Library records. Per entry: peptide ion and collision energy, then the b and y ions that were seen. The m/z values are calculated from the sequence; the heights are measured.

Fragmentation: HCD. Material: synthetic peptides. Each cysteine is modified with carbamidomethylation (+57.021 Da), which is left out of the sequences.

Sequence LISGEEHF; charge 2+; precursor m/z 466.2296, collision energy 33
227.175 180 b2
303.145 639 y2
314.207 10 b3
432.188 130 y3
561.230 40 y4
618.252 120 y5
705.284 999 y6
818.368 130 y7

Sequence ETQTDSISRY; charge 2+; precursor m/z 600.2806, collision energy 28
182.081 50 y1
231.098 70 b2
338.182 110 y2
359.156 40 b3
425.214 559 y3
460.204 20 b4
485.235 60 y8 2+
535.759 40 y9 2+
538.298 250 y4
575.231 20 b5
625.330 629 y5
740.357 679 y6
841.405 999 y7
969.464 340 y8
1018.480 10 b9
1070.511 20 y9

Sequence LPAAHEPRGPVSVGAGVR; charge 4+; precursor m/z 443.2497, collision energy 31
175.119 140 y1
201.627 30 y4 2+
211.144 50 b2
274.187 30 y2
279.672 20 y6 2+
282.181 40 b3
331.209 340 y3
353.218 30 b4
402.246 160 y4
436.741 10 b8 2+
459.267 999 y5
465.251 30 b9 2+
473.260 60 y14 3+
490.277 40 b5
496.939 30 y15 3+
513.778 30 b10 2+
520.618 50 y16 3+
552.969 200 y17 3+
558.336 80 y6
563.312 180 b11 2+
576.336 280 y12 2+
606.828 420 b12 2+
619.320 50 b6
640.857 50 y13 2+
645.368 50 y7
656.362 20 b13 2+
684.873 50 b14 2+
709.387 90 y14 2+
744.905 70 y15 2+
780.424 60 y16 2+
929.495 10 b9

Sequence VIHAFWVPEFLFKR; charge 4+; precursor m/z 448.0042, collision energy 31
175.119 90 y1
303.214 40 y2
312.848 160 y7 3+
350.219 90 b3
355.721 50 y5 2+
377.705 70 b6 2+
420.242 50 y6 2+
421.256 140 b4
450.282 130 y3
468.769 999 y7 2+
518.303 40 y8 2+
563.366 120 y4
568.324 170 b5
710.435 370 y5
754.404 180 b6
839.477 190 y6
936.530 40 y7

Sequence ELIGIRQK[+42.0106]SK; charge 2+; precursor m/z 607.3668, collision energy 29
147.113 340 y1
234.145 230 y2
243.134 649 b2
356.218 20 b3
413.239 40 b4
429.761 260 y7 2+
486.303 809 y8 2+
542.846 290 y9 2+
688.410 230 y5
801.494 100 y6
810.483 30 b7
858.516 999 y7
971.600 500 y8
980.589 250 b8
1067.621 260 b9

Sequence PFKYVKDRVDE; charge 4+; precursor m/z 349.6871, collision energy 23
148.060 60 y1
187.115 10 b3 2+
245.128 30 b2
263.087 10 y2
318.181 20 b5 2+
345.531 80 b8 3+
373.223 20 b3
378.554 70 b9 3+
384.540 60 y9 3+
416.896 999 b10 3+
433.563 50 y10 3+
512.259 30 y8 2+
517.793 30 b8 2+
536.287 20 b4
576.306 210 y9 2+

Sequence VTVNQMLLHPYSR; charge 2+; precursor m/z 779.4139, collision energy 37
175.119 230 y1
201.123 320 b2
262.151 80 y2
414.235 40 b4
425.214 80 y3
522.267 999 y4
542.293 50 b5
659.326 579 y5
772.410 420 y6
885.494 500 y7
1016.535 440 y8
1144.593 200 y9
1258.636 360 y10
1357.704 70 y11

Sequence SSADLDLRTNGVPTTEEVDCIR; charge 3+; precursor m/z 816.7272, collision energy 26
175.071 40 b2
175.119 50 y1
288.203 10 y2
361.135 60 b4
448.234 80 y3
474.219 30 b5
563.261 100 y4
565.775 180 b11 2+
589.246 20 b6
610.285 949 y10 2+
615.310 70 b12 2+
662.329 110 y5
663.836 20 b13 2+
791.372 160 y6
858.432 40 b8
873.926 40 y15 2+
920.414 120 y7
930.468 60 y16 2+
959.479 20 b9
987.981 100 y17 2+
1021.462 200 y8
1044.523 60 y18 2+
1073.522 40 b10
1102.037 70 y19 2+
1122.510 110 y9
1130.544 250 b11
1137.531 70 b21 2+
1219.562 999 y10
1229.612 879 b12
1427.713 20 b14